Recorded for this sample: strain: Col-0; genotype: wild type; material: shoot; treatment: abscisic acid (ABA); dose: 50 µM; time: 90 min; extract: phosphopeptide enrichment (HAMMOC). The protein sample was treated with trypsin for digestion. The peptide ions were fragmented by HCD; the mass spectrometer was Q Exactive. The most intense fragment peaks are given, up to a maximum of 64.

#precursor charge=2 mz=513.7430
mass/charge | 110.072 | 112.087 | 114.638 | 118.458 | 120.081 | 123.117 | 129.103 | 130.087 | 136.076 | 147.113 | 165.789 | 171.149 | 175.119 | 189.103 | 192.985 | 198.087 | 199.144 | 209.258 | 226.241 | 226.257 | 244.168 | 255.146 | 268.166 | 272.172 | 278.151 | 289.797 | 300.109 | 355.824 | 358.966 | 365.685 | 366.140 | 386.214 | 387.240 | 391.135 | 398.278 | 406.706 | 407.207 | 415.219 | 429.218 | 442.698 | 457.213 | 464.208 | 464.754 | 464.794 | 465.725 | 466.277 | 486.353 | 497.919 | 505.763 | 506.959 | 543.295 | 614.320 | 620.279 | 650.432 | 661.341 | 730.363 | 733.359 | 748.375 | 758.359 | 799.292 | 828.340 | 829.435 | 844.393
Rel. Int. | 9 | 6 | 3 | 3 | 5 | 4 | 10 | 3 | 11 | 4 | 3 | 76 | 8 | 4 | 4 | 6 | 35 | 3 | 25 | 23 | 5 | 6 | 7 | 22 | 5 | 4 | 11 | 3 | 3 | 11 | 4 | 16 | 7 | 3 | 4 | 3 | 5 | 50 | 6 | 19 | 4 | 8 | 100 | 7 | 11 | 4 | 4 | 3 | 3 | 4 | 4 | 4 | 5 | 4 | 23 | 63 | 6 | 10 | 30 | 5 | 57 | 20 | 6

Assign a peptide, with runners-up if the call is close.
* VVS(ph)FQNPR 0.99

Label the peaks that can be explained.
ion	m/z
parent-H3PO4²⁺	464.75
a2	171.15
y6-H3PO4	730.36
y6	828.34
y7-H3PO4²⁺	415.22
b2	199.14
y5	661.34
y2	272.17
y7-H3PO4	829.44
y3	386.21
y6-H3PO4²⁺	365.69
y1	175.12
y7²⁺	464.21
b3-H3PO4	268.17
y2-NH3	255.15
immonium R-NH3	112.09
immonium F	120.08
b5-H3PO4	543.30
b3	366.14

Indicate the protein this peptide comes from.
Probable boron transporter 3 (BOR3, Q93Z13), residues 673 to 680 (shared; other genes: 1).